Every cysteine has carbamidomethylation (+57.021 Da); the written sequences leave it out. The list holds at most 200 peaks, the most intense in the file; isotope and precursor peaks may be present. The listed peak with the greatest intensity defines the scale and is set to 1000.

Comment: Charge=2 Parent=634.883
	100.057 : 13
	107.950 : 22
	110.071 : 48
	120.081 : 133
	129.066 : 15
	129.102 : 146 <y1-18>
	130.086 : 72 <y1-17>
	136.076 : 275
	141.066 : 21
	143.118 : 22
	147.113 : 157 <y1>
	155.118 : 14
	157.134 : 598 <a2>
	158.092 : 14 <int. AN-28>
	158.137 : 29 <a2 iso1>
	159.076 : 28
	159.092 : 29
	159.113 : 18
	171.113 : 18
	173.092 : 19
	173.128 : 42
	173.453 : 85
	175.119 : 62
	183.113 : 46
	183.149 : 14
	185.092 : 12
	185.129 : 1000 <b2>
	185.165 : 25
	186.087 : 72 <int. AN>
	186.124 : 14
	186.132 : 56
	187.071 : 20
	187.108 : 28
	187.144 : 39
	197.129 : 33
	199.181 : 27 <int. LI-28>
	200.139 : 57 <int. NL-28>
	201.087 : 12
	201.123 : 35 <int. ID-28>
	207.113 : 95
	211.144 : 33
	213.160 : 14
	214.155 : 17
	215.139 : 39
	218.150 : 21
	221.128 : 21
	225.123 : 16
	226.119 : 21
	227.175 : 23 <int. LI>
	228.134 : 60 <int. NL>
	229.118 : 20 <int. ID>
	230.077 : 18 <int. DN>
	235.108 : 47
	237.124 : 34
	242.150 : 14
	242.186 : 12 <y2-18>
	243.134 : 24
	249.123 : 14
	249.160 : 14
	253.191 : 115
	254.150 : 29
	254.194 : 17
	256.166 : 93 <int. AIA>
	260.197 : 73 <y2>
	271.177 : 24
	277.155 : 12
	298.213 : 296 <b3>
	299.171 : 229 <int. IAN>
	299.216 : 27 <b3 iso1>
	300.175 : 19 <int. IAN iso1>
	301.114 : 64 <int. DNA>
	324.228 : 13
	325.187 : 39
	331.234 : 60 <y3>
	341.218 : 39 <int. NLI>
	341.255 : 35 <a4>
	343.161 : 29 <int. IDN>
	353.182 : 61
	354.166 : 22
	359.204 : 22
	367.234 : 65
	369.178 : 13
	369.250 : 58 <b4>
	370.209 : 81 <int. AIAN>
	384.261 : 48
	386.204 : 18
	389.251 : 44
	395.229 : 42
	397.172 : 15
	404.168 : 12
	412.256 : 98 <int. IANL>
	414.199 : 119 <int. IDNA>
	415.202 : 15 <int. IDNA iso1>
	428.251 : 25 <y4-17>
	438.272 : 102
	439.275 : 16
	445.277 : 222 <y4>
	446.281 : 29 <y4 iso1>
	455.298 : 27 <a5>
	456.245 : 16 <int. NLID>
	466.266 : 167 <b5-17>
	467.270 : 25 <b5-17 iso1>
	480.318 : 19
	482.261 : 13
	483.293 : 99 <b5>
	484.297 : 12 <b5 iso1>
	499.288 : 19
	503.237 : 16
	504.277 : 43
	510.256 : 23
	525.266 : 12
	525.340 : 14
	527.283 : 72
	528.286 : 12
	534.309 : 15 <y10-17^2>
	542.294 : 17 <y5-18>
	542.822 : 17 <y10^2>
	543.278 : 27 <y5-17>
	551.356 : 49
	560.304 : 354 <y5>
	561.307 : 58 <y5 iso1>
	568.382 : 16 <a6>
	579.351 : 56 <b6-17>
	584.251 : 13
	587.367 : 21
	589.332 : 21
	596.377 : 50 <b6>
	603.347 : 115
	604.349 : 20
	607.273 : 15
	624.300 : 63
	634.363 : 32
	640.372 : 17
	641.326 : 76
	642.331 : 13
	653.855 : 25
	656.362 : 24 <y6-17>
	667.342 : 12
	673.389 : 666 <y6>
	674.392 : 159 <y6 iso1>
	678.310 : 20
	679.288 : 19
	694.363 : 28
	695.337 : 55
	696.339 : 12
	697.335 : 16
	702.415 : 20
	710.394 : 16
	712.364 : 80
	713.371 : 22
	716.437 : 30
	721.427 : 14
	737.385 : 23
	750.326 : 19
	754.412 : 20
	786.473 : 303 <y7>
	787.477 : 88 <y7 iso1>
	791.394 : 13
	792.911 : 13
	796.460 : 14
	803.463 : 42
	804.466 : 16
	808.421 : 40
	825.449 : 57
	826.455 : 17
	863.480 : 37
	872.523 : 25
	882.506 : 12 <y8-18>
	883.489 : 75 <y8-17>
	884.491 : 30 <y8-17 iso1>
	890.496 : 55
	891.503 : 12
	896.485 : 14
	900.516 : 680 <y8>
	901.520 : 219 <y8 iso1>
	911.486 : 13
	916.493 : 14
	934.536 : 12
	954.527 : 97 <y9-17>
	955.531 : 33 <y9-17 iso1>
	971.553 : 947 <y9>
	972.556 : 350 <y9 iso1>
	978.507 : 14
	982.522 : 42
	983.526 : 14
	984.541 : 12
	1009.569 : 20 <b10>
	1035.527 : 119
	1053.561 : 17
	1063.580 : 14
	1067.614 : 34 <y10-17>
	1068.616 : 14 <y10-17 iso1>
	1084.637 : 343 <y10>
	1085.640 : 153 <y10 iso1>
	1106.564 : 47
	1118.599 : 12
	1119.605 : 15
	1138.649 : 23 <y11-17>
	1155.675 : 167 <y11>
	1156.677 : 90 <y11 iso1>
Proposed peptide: IAIANLIDNAIK
Confidence: 0.99
Other contenders: none close
Elemental formula: C57H101N15O17; Matched intensity: 69%; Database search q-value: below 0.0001; Protein: histidine kinase (SMUL_2799, A0AA86E3P6); Observed mass: 1267.751 Da

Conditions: The study's record names Sulfurospirillum multivorans and Sulfurospirillum cavolei NBRC 109482. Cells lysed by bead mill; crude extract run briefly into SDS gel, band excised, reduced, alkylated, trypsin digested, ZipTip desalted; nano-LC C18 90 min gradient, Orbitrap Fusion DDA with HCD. Digestion enzyme: trypsin. Fragment spectra were generated by HCD and measured on Orbitrap Fusion.